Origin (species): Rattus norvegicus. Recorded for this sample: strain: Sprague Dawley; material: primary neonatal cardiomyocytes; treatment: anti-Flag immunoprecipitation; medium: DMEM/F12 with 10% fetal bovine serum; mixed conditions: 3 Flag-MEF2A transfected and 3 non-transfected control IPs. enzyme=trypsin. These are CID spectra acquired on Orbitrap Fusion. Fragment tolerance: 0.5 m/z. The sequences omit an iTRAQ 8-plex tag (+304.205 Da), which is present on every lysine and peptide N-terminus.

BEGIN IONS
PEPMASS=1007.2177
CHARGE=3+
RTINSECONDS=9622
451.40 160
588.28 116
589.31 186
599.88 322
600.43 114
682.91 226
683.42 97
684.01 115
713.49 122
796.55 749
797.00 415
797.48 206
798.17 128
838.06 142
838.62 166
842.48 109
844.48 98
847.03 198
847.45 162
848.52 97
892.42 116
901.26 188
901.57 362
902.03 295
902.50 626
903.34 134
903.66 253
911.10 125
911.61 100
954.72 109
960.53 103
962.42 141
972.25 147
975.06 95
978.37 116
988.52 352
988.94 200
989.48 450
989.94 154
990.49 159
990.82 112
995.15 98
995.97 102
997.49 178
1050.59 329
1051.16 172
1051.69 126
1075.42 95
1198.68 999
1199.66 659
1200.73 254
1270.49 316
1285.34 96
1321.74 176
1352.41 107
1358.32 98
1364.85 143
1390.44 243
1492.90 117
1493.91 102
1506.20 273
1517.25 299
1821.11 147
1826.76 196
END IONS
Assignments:
451.40: y1
713.49: y3
844.48: y4
901.57: y5
1198.68: y8
599.88: y8++
1050.59: b7
1364.85: b10
1492.90: b11
796.55: b12++
847.03: b13++
1821.11: b14
911.10: b14++
838.06: b13-H2O++
902.03: b14-H2O++
1199.66: y8 isotope
1493.91: b11 isotope
Possible sequences:
#1 LLDFGSLSNLQVTQPTVGMN[Deamidated]FK picked at isotope +1 (confidence 80%)
#2 something unlisted (confidence 20%)
Neutral mass: 3018.631 Da (M+1 peak)